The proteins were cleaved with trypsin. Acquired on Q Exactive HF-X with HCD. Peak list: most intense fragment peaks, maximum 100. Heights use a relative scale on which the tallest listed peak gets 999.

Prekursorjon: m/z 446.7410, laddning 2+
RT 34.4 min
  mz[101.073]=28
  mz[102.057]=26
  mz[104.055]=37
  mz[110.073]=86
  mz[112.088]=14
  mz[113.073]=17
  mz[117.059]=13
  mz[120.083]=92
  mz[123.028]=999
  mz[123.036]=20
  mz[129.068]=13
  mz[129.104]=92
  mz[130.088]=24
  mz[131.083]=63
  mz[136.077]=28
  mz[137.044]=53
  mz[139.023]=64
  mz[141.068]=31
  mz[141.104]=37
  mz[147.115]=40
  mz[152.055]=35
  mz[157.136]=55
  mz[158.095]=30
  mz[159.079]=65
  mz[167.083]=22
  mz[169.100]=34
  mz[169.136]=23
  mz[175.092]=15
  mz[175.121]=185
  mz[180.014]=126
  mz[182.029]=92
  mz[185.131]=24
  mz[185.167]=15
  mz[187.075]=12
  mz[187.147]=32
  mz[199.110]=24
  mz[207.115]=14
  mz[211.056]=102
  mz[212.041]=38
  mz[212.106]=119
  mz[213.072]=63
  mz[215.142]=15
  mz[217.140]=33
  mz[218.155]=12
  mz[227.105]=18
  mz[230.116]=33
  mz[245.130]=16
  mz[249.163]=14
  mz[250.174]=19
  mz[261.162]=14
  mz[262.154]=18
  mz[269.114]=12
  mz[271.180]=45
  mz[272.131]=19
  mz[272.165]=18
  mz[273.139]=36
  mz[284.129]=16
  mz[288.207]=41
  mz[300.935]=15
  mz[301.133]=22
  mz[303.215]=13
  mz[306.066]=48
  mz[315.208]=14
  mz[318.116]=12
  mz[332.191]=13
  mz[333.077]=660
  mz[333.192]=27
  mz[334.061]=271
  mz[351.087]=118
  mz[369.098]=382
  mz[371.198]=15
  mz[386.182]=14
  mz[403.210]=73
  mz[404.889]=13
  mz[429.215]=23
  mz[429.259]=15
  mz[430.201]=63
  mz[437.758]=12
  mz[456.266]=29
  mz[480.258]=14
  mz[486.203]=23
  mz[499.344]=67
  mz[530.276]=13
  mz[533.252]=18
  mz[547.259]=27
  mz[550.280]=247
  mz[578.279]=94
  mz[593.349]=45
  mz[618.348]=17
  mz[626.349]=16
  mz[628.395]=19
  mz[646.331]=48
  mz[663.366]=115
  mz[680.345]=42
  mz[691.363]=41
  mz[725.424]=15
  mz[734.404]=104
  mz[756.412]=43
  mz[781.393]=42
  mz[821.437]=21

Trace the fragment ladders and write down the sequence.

The precursor, m/z 446.7410 with charge state 2+, has neutral mass 891.467 Da.

y series, reading in from the C-terminus, initial value water plus a proton (19.018):
y1 175.121: +156.103 = R
y3 403.210: +228.089 = tentatively M + P, or N + N, order unknown
y4 550.280: +147.070 = F
y5 663.366: +113.086 = L/I
y6 734.404: +71.038 = A
y7 821.437: +87.033 = S
From the last y ion up to MH+: 71.04 = A

b series, read from the N-terminus, beginning at a proton (1.007):
b2 159.079: +158.072 = tentatively A + S, or G + T, order unknown
b3 230.116: +71.037 = A

Result: ASALF[gap 228.089]R, incomplete where a mass is shown. Mass does not tell L from I, so L stands for either.

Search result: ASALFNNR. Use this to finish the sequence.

Gap 228.089 -> NN (228.086)
Its calculated mass is 891.456 Da, and the precursor gives 891.467.

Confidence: very strong, 99%
Ion assignments: imm. R-NH3 112.088 | imm. F 120.083 | a(2) 131.083 | b(2)-H2O 141.068 | y(1)-NH3 158.095 | b(2) 159.079 | y(1) 175.121 | b(3)-H2O 212.106 | b(3) 230.116 | int(SAL) 272.165 | y(3)-NH3 386.182 | y(3) 403.210 | y(4)-NH3 533.252 | y(4) 550.280 | y(5) 663.366 | y(6) 734.404 | y(7) 821.437